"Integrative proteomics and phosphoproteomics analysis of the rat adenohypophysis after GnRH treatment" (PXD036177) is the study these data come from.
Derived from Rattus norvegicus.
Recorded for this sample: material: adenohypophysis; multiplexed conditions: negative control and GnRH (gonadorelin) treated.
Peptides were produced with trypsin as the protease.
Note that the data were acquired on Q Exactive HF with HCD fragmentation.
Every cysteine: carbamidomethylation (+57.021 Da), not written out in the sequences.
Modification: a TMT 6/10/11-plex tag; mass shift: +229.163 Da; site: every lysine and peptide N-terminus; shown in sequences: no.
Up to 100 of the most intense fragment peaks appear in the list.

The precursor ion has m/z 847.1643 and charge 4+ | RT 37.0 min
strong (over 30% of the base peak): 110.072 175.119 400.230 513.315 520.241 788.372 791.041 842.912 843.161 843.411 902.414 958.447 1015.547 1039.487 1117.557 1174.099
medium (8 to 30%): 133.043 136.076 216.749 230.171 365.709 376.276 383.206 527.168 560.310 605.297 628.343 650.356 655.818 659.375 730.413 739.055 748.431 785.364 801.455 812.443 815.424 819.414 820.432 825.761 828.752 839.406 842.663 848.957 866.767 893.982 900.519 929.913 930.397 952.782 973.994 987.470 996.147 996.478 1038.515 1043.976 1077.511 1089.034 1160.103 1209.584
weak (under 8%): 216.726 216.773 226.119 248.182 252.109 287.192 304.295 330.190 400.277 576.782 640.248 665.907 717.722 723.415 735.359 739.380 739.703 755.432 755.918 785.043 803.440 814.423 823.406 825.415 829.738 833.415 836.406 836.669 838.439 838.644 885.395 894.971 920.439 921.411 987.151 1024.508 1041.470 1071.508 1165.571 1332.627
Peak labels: 175.119 = y1 +R, 400.230 = y3 +PQ, 513.315 = y4 +I, 628.343 = y5 +D, 788.372 = y6 +C, 902.414 = y7 +N, 1039.487 = y8 +H, 520.241 = y8++, 576.782 = y9++ +L, 1209.584 = y10 +G, 605.297 = y10++, 655.818 = y11++ +T, 1043.976 = y17++, 791.041 = y19+++ +QR, 287.192 = b1 +G, 400.277 = b2 +I, 560.310 = b3 +C, 659.375 = b4 +V, 730.413 = b5 +A, 801.455 = b6 +A, 900.519 = b7 +V, 1015.547 = b8 +D, 650.356 = b10++ +QR, 755.432 = b12++ +PI, 812.443 = b13++ +N, 893.982 = b14++ +Y, 973.994 = b15++ +C, 1038.515 = b16++ +E, 1089.034 = b17++ +T, 1117.557 = b18++ +G, 1174.099 = b19++ +L, 828.752 = b20+++ +H, 866.767 = b21+++ +N, 958.447 = b23+++ +CD, 996.147 = b24+++ +I, 383.206 = y3-NH3, 885.395 = y7-NH3, 929.913 = y15-H2O++, 930.397 = y15-NH3++, 803.440 = b13-H2O++, 1165.571 = b19-NH3++, 842.663 = precursor-H2O++++, 842.912 = precursor-NH3++++, 226.119 = int(PQ), 252.109 = int(HN), 527.168 = int(HNCD), 110.072 = Imm-H, 133.043 = Imm-C(cam), 136.076 = Imm-Y, 230.171 = intact tag, 843.161 = precursor-NH3++++ iso1, 843.411 = precursor-NH3++++ iso2, 996.478 = b24+++ iso1
Best hit: GICVAAVDQRPINYCETGLHNCDIPQR
Confidence: 99%
Modifications: only the fixed ones
Theoretical neutral mass: 3384.6328 Da
Precursor error: -1.4 ppm
Intensity explained: 80%
Protein: Nidogen 1 (Nid1, F1LM84)
Position in protein: 747-773
Species: Rattus norvegicus
Neutral mass: 3384.628 Da
Stretches of unproven order: Q9-R10, P11-I12, P25-Q26